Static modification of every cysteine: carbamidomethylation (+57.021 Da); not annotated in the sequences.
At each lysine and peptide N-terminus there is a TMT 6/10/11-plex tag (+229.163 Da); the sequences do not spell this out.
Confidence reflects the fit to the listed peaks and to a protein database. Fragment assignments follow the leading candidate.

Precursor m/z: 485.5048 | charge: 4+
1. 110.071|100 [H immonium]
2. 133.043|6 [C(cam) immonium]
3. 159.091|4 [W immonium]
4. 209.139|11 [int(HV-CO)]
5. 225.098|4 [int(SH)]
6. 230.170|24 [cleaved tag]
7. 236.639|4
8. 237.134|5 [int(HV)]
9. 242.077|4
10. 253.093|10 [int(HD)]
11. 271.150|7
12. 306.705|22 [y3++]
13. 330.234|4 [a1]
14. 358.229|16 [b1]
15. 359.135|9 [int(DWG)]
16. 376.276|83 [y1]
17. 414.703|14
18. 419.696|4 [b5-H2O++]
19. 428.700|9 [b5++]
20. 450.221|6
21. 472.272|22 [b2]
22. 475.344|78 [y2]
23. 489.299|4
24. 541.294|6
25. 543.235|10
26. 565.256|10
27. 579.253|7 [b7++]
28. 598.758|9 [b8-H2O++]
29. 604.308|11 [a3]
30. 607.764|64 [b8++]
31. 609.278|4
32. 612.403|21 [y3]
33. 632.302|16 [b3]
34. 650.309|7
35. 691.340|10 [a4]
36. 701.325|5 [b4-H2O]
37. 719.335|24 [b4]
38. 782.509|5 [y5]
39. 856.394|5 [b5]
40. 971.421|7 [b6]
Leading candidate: QNCSHDWGIHVK
Estimated probability: 99%
Also possible: none close
Calculated monoisotopic mass: 1937.9936 Da
Explained intensity: 89%
Backbone bonds with an ion: 11 of 11
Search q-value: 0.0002
Species: Homo sapiens
Residues whose order the peaks leave open: none

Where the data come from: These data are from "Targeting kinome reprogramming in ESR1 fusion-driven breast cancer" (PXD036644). Organisms in this study: Homo sapiens and Mus musculus. Conditions of this sample: material: patient-derived xenograft tumor; clinical group: ER-positive breast cancer; fraction: 04. The proteins were cleaved with trypsin. Run on LTQ Orbitrap, fragmented with HCD.